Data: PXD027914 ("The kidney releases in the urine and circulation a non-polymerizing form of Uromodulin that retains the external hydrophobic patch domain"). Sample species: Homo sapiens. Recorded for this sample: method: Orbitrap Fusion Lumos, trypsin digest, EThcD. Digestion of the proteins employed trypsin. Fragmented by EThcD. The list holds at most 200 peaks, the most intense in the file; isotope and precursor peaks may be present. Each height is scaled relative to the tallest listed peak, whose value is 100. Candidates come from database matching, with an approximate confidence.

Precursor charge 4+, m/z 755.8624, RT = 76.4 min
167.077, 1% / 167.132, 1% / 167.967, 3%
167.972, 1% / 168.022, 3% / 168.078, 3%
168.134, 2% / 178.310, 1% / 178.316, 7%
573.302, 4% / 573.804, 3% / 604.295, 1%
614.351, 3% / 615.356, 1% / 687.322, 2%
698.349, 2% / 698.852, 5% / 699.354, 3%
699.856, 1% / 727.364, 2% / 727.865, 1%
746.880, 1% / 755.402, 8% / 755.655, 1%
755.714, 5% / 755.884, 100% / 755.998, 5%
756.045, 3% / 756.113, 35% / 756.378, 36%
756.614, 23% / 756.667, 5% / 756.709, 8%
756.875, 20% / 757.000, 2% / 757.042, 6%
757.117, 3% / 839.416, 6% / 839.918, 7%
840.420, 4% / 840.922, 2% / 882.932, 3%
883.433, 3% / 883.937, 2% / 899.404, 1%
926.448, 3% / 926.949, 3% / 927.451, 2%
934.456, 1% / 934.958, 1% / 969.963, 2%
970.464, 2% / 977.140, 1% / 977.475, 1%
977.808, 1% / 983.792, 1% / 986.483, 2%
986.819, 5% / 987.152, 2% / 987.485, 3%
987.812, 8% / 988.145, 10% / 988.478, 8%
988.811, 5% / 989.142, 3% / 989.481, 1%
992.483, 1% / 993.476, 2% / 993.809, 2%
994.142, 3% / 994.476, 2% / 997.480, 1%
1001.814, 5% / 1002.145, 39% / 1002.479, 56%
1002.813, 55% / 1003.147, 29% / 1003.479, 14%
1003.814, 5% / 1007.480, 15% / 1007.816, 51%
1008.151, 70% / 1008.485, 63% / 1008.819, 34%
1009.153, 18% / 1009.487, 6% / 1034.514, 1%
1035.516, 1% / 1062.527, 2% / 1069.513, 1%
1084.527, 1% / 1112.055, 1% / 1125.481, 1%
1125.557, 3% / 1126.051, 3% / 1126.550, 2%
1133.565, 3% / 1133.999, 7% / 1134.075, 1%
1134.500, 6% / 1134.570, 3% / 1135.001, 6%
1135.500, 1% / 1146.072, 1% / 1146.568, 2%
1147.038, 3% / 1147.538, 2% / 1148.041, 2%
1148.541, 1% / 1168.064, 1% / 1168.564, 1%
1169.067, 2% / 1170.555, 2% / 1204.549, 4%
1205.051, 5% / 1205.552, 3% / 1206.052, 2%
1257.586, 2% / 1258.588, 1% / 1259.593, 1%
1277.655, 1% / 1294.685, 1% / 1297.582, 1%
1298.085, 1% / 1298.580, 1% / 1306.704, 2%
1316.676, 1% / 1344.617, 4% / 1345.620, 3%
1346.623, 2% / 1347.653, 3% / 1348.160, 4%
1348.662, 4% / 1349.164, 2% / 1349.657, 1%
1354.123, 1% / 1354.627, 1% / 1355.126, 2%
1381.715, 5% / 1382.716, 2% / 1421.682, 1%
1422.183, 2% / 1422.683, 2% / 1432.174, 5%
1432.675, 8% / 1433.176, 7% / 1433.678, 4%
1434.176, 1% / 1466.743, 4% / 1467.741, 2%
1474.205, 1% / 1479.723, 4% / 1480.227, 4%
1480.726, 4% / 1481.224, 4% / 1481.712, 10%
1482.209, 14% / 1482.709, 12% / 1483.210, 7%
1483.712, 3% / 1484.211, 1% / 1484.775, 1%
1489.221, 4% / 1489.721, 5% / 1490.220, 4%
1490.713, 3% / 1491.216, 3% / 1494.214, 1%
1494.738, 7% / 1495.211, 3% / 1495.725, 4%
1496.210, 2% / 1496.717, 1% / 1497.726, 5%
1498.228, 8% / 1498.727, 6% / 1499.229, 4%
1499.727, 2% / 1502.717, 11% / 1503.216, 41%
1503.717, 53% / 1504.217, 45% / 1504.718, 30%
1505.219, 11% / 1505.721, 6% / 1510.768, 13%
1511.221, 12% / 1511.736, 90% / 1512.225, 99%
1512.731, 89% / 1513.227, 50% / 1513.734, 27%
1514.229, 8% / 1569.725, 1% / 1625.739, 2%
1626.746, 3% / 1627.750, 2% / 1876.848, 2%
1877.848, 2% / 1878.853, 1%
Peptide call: YM[+15.9949]M[+15.9949]IVDPAISSSGPAGSYRPYDEGLRR (confidence 99%)
Monoisotopic mass: 3019.4168 Da
Matched intensity: 10%
Cleavages seen: 16 of 26
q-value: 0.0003
Source protein: Lysosomal alpha-glucosidase (GAA, P10253)
Peak labels:
m/z 573.302: z9^2
m/z 573.804: z9^2 isotope
m/z 614.351: z5
m/z 615.356: z5+1
m/z 687.322: c5
m/z 698.349: z11^2
m/z 839.416: z15^2
m/z 839.918: z15^2 isotope
m/z 840.420: z15^2 2nd isotope
m/z 840.922: z15^2 3rd isotope
m/z 882.932: z16^2
m/z 883.433: z16^2 isotope
m/z 883.937: z16^2 2nd isotope
m/z 899.404: c7
m/z 926.448: z17^2
m/z 926.949: z17^2 isotope
m/z 927.451: z17^2 2nd isotope
m/z 934.456: y17^2
m/z 934.958: y17^2 isotope
m/z 969.963: z18^2
m/z 970.464: z18^2 isotope
m/z 1007.480: prec^3
m/z 1034.514: y19^2
m/z 1147.038: c21^2
m/z 1147.538: c21^2 isotope
m/z 1148.041: c21^2 2nd isotope
m/z 1148.541: c21^2 3rd isotope
m/z 1168.064: z22^2
m/z 1168.564: z22^2 isotope
m/z 1169.067: z22^2 2nd isotope
m/z 1170.555: c10
m/z 1204.549: c22^2
m/z 1205.051: c22^2 isotope
m/z 1205.552: c22^2 2nd isotope
m/z 1206.052: c22^2 3rd isotope
m/z 1257.586: c11
m/z 1258.588: c11 isotope
m/z 1259.593: c11 2nd isotope
m/z 1297.582: c24^2
m/z 1298.085: c24^2 isotope
m/z 1298.580: c24^2 2nd isotope
m/z 1344.617: c12
m/z 1345.620: c12 isotope
m/z 1346.623: c12 2nd isotope
m/z 1347.653: z25^2
m/z 1348.160: z25^2 isotope
m/z 1348.662: z25^2 2nd isotope
m/z 1349.164: z25^2 3rd isotope
m/z 1354.123: c25^2
m/z 1354.627: c25^2 isotope
m/z 1355.126: c25^2 2nd isotope
m/z 1432.174: c26^2
m/z 1432.675: c26^2 isotope
m/z 1433.176: c26^2 2nd isotope
m/z 1433.678: c26^2 3rd isotope
m/z 1569.725: c15
m/z 1625.739: c16-1
m/z 1626.746: c16
m/z 1627.750: c16 isotope
m/z 1876.848: c18
m/z 1877.848: c18 isotope
m/z 1878.853: c18 2nd isotope